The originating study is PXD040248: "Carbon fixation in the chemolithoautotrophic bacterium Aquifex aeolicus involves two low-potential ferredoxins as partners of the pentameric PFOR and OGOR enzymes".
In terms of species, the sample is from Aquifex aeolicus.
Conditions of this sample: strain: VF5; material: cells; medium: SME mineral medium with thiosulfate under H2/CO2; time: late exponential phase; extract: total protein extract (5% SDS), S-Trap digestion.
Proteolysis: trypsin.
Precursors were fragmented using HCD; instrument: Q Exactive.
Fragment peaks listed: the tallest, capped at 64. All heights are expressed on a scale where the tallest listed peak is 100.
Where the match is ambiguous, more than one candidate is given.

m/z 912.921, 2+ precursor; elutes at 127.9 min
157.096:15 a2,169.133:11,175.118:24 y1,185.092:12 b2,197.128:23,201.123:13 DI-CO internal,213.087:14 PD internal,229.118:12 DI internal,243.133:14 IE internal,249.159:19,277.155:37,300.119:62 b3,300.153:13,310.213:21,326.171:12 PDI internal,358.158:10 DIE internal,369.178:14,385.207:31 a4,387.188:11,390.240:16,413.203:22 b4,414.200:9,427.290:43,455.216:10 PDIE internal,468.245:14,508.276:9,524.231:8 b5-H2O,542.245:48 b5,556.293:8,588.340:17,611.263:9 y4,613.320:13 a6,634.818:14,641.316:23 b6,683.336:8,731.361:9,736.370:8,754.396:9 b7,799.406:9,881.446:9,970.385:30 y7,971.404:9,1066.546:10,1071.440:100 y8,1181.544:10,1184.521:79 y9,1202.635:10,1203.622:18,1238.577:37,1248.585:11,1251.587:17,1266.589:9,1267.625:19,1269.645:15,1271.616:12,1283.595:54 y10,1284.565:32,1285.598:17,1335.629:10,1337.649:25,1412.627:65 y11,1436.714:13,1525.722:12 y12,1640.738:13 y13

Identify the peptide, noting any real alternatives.
SPDIEVLTTEEFC[Carbamidomethyl]ER
Est. probability: 99%
Other candidates: none

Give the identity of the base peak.
m/z 1071.440 is due to y8, that is, the last 8 residues (TTEEFCER), charge 1+.

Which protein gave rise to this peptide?
Ribonuclease VapC1 (vapC1, O66399), residues 126 to 140.